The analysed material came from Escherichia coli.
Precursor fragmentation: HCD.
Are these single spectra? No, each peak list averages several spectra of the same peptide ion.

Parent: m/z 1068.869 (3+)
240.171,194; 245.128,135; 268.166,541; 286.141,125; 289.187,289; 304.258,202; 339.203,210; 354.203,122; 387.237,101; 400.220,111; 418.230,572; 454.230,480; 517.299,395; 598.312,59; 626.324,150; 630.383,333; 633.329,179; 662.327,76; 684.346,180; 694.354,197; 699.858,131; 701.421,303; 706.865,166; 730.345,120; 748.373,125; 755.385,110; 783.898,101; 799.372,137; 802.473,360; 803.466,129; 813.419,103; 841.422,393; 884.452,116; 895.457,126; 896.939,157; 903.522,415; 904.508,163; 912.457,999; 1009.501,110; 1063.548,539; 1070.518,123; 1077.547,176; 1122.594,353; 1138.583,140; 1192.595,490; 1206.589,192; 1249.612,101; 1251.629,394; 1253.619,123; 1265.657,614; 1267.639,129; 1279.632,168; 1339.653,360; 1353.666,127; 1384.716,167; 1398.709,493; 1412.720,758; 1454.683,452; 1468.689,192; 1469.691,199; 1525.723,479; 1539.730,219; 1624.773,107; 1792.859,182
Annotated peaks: 289.187: y3 +AAK; 418.230: y4 +E; 517.299: y5 +V; 630.383: y6 +L; 701.421: y7 +A; 802.473: y8 +T; 903.522: y9 +T; 1063.548: y10 +C[Carbamidomethyl]; 1192.595: y11 +E; 1339.653: y12 +F; 1454.683: y13 +D; 1525.723: y14 +A; 1624.773: y15 +V; 1792.859: y17 +PA; 896.939: y17 2+; 286.141: b3 +LDG; 694.354: b7; 841.422: b8 +F; 912.457: b9 +A; 1009.501: b10 +P; 1122.594: b11 +L; 1265.657: b12 +E[Methyl]; 633.329: b12 2+; 1412.720: b13 +F; 706.865: b13 2+; 755.385: b14 2+ +P; 400.220: y4-H2O; 813.419: a8; 884.452: a9; 1384.716: a13; 245.128: int FP; 268.166: int PAV; 339.203: int PAVA; 354.203: int PLE[Methyl]; 454.230: int PAVAD; 803.466: y8 iso1
Ranking:
  LDGASLHFAPLE[Methyl]FPAVADFEC[Carbamidomethyl]TTALVEAAK, 0.95
Modified residues: methylation on E12 and carbamidomethylation on C21; Elemental formula: C146H222N34O45S; Bond coverage: 22 of 29; Taxon: Escherichia coli